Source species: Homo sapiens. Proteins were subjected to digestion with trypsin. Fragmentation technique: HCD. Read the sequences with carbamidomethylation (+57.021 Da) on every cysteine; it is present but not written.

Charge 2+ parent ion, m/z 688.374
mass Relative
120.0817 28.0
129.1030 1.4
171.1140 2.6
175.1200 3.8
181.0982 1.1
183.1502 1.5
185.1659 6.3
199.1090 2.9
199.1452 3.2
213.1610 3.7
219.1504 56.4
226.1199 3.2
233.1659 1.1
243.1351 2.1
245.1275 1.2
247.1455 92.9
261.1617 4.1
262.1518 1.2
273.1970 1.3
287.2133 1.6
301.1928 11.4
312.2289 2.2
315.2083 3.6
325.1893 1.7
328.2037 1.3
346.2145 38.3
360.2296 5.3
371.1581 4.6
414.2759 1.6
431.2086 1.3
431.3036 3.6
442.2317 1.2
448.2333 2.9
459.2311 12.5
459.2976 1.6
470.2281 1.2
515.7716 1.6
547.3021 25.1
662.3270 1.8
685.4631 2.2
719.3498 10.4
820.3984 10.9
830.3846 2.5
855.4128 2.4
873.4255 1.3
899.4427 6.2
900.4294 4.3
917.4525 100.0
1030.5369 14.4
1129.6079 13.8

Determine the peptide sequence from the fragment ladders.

The 2+ precursor ion, m/z 688.374, has neutral mass 1374.733 Da.

y-ion ladder, read starting at the C-terminus, from H2O plus a proton (19.018):
y1 175.1200: +156.1022 = R
y2 262.1518: +87.0318 = S
y3 448.2333: +186.0815 = W
y4 547.3021: +99.0688 = V
y5 662.3270: +115.0249 = D
y6 719.3498: +57.0228 = G
y7 820.3984: +101.0486 = T
y8 917.4525: +97.0541 = P
y9 1030.5369: +113.0844 = L/I
y10 1129.6079: +99.0710 = V
From the last y ion up to MH+: 246.13 = a gap that may be F + V (this step gives no order)

b series from the N-terminal end, starting value H+ (1.007):
b2 247.1455: +246.1382 = a gap that may be F + V (this step gives no order)
b3 346.2145: +99.0690 = V
b4 459.2976: +113.0831 = L/I

So far the sequence reads [246.1382 Da]VLPTGDVWSR, with masses in place of the unread parts. Leu and Ile weigh the same, so both are written L.

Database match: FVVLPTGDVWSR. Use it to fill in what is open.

FV accounts for the 246.1382 gap (calc. 246.137).
Calculated mass 1374.730 Da; observed 1374.733 Da.

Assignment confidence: 99%
Assigned peaks: imm F = 120.08, PT-CO internal = 171.11, y1 = 175.12, PT-H2O internal = 181.10, VL-CO internal = 185.17, PT internal = 199.11, VV internal = 199.15, VL internal = 213.16, a2 = 219.15, y2-NH3 = 245.13, b2 = 247.15, y2 = 262.15, VVL internal = 312.23, b3-H2O = 328.20, b3 = 346.21, PTGD internal = 371.16, y3-NH3 = 431.21, a4 = 431.30, y3 = 448.23, y8²⁺ = 459.23, b4 = 459.30, PTGDV internal = 470.23, y9²⁺ = 515.77, y4 = 547.30, y5 = 662.33, y6 = 719.35, y7 = 820.40, y8-H2O = 899.44, y8-NH3 = 900.43, y8 = 917.45, y9 = 1030.54, y10 = 1129.61